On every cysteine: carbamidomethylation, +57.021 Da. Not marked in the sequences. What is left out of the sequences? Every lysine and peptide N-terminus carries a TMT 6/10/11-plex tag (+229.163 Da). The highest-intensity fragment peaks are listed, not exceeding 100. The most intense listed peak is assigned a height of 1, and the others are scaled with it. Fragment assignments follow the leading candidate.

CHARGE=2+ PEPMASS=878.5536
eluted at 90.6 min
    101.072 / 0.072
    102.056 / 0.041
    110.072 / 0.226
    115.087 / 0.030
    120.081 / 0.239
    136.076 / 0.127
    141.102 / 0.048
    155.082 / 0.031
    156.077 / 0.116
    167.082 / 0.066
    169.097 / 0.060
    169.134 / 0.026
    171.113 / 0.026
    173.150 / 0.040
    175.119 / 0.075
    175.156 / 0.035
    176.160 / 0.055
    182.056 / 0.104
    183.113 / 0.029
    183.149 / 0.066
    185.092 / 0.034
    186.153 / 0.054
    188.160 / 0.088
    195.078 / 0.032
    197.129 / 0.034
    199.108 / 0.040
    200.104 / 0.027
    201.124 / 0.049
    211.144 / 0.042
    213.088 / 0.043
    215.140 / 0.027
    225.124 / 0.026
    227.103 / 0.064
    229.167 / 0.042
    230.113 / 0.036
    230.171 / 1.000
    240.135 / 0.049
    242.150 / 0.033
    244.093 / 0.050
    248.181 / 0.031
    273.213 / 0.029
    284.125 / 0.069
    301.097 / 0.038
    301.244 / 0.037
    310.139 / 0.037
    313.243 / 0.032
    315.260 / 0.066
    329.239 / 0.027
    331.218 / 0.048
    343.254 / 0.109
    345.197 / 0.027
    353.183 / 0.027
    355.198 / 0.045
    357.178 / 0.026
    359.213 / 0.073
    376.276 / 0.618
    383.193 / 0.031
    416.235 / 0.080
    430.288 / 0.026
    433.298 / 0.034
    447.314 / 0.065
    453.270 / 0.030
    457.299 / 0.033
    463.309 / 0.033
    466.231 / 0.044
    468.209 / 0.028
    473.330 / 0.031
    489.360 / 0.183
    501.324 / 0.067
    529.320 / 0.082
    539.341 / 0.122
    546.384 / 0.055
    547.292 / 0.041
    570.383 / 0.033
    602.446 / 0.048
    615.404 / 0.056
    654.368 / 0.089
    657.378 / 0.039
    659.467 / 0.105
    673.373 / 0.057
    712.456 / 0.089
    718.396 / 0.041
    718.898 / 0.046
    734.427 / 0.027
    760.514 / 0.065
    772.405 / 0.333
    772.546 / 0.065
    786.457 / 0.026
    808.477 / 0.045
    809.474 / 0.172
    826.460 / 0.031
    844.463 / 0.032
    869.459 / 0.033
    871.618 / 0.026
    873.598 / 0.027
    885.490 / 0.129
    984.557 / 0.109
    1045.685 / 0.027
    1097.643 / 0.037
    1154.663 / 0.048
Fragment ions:
- y1, 376.276
- y2, 489.360
- y3, 602.446
- y4, 659.467
- y5, 772.546
- y6, 871.618
- b1, 359.213
- b2, 416.235
- b3, 529.320
- b4, 657.378
- b5, 772.405
- b6, 885.490
- b7, 984.557
- b8, 1097.643
- b9, 1154.663
- a1, 331.218
- a3, 501.324
- internal LQD, 357.178
- immonium Q, 101.072
- immonium E, 102.056
- tag ion, 230.171
Candidates, best first: {"EGLQDIVIGIIK": "99%"}
Mods: only the fixed ones
Monoisotopic mass: 1755.0912 Da
Precursor error: +0.8 ppm
Bonds covered: 11 of 11
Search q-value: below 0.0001
Protein's organism: Mus musculus
Residues the ladder does not order: none

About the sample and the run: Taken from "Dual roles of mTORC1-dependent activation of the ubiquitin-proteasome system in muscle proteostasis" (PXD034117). The sample comes from Mus musculus. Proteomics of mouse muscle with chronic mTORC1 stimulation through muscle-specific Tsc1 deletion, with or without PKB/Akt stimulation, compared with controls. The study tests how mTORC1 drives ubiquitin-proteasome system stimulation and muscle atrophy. Sample conditions: material: skeletal muscle. The peptides come from proteins digested with trypsin. For these measurements the instrument was Q Exactive HF.